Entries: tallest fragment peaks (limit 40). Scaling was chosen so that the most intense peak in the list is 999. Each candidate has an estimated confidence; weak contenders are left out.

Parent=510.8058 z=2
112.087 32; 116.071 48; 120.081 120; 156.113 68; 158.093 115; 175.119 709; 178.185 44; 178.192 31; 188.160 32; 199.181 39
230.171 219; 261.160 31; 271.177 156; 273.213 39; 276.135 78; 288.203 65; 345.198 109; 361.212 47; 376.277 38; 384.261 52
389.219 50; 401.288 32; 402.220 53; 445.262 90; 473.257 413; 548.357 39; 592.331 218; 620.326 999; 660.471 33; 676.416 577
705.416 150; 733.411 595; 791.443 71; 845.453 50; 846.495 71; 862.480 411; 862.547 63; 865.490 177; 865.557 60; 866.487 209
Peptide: (+229.16)-DGAFLIR - 65%; (+229.16)-DGAFLLR - 35%
Peaks accounted for under the best match:
- 112.087: imm R-NH3
- 120.081: imm F
- 158.093: y1-NH3
- 175.119: y1
- 230.171: intact tag
- 261.160: int(FL)
- 271.177: y2-NH3
- 276.135: int(GAF)
- 288.203: y2
- 345.198: b1
- 384.261: y3-NH3
- 389.219: int(GAFL)
- 401.288: y3
- 402.220: b2
- 445.262: a3
- 473.257: b3
- 548.357: y4
- 592.331: a4
- 620.326: b4
- 676.416: y6
- 705.416: a5
- 733.411: b5
- 846.495: b6

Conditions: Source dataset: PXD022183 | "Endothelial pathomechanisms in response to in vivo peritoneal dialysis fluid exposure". organism=Homo sapiens. The peptides result from digestion with trypsin. Precursors were fragmented using HCD; instrument: Q Exactive.